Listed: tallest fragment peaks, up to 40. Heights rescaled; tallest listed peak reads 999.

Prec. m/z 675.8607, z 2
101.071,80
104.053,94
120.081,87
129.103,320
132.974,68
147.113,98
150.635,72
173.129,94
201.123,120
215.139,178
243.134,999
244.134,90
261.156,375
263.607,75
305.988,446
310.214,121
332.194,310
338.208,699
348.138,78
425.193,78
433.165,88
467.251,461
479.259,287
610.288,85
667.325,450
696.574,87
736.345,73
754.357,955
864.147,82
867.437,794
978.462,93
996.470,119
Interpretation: QILELSGMFANK
Confidence in the match: almost certain, 99%
Formula: C60H99N15O18S; Calculated monoisotopic mass: 1349.7013 Da; Cleavages seen: 8 of 11; Species: Clostridioides difficile; Order taken from the database: Q1-L3, G7-M8
Fragment matches:
147.11 y1
261.16 y2
332.19 y3
479.26 y4
667.33 y6
754.36 y7
867.44 y8
996.47 y9
129.10 y1-H2O
736.35 y7-H2O
978.46 y9-H2O
338.21 b3-NH3
467.25 b4-NH3
101.07 a1
173.13 internal LS-CO
201.12 internal LS
215.14 internal LE-CO
243.13 internal LE
104.05 Imm-M
120.08 Imm-F

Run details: Source species: Clostridioides difficile 630. Sample details: strain: 630; material: spores; extract: total spore proteins, urea 8 M. The peptides come from proteins digested with trypsin. The measurements used Q Exactive HF as the mass spectrometer and HCD for fragmentation.